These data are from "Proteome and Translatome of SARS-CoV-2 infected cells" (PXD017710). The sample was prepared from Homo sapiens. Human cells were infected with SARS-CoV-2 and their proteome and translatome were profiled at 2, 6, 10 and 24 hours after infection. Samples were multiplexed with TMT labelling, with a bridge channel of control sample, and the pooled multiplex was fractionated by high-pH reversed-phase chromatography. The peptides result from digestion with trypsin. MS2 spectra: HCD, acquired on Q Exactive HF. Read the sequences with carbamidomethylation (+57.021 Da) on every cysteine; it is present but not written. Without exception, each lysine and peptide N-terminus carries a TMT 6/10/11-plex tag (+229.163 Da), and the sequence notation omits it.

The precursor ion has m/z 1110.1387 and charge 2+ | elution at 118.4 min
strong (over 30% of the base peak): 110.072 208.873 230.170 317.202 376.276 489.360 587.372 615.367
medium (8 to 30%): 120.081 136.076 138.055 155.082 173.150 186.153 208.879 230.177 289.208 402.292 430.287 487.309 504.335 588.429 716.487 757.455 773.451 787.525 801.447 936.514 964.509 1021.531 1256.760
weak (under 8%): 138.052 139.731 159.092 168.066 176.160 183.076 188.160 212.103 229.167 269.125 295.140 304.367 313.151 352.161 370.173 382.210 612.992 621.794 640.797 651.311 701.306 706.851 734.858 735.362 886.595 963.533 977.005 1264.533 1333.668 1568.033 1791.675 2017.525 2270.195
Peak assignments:
  136.076 imm(Y)
  155.082 int(GP)
  159.092 imm(W)
  212.103 int(PN)
  230.170 whole tag
  269.125 int(GPN)
  289.208 a1
  295.140 int(PNT-H2O)
  313.151 int(PNT)
  317.202 b1
  370.173 int(GPNT)
  376.276 y1
  402.292 a2
  430.287 b2
  487.309 b3
  489.360 y2
  587.372 a4
  588.429 y3
  615.367 b4
  716.487 y4
  773.451 a5
  787.525 y5
  801.447 b5
  886.595 y6
  936.514 a6
  964.509 b6
  1021.531 b7
  1333.668 b10
Suggested sequence: SIGQWYGPNTVAQVLK (0.99)
Molecular formula: C97[13C]8H165N23[15N]2O27; Monoisotopic mass: 2218.2516 Da; Precursor error: +5.1 ppm; Matched intensity: 66%; Cleavages seen: 13 of 15; Source protein: Cysteine protease ATG4B (ATG4B, Q9Y4P1); Protein positions: 138-153; Observed mass: 2218.263 Da; Stretches of unproven order: P8-T10